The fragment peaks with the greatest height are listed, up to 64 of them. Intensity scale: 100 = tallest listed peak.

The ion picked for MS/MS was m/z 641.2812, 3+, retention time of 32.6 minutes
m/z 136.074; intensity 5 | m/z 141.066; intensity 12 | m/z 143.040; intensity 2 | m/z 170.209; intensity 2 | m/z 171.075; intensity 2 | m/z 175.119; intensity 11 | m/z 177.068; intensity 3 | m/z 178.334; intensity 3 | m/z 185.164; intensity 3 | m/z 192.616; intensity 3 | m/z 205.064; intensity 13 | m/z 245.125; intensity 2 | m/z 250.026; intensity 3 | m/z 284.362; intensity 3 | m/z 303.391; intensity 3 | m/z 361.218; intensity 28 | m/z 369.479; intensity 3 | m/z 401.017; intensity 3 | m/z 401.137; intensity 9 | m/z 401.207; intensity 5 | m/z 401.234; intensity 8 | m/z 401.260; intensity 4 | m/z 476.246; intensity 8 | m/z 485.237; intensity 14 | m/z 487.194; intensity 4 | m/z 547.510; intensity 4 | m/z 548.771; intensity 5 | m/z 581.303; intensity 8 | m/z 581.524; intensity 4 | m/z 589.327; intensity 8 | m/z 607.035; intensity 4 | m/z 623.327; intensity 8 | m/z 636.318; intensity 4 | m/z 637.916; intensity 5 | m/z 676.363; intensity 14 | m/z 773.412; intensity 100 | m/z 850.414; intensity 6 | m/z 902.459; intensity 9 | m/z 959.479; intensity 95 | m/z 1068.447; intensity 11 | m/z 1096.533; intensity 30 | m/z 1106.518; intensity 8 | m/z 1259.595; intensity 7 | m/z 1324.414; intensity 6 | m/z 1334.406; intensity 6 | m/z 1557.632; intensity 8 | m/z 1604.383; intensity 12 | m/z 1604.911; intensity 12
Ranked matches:
1. M[Oxidation]GSEQNYHGEPSLDVSR [0.99]
Modified residues: oxidation on M1; Chemical formula: C78H120N24O31S; Theoretical neutral mass: 1920.8272 Da; Mass error: -2.8 ppm; Intensity explained: 67%; Bonds covered: 11 of 16; From protein: Adducin related protein (G4V7X9); Residues: 708-724; Protein's organism: Schistosoma mansoni; Neutral mass: 1920.822 Da
Fragment assignments: 136.074 is immonium Y, 141.066 is b2-CH4SO, 175.119 is y1, 177.068 is a2, 205.064 is b2, 245.125 is y2-NH3, 361.218 is y3, 476.246 is y4, 487.194 is YHGE internal, 548.771 is y10(2+), 589.327 is y5, 676.363 is y6, 773.412 is y7, 902.459 is y8, 959.479 is y9, 1096.533 is y10, 1259.595 is y11

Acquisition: Source species: Schistosoma mansoni. Experimental condition: material: esophageal fragment of adult worm; time: adult, 45 days after mouse infection. Digest: trypsin. Note that the instrument was Q Exactive HF.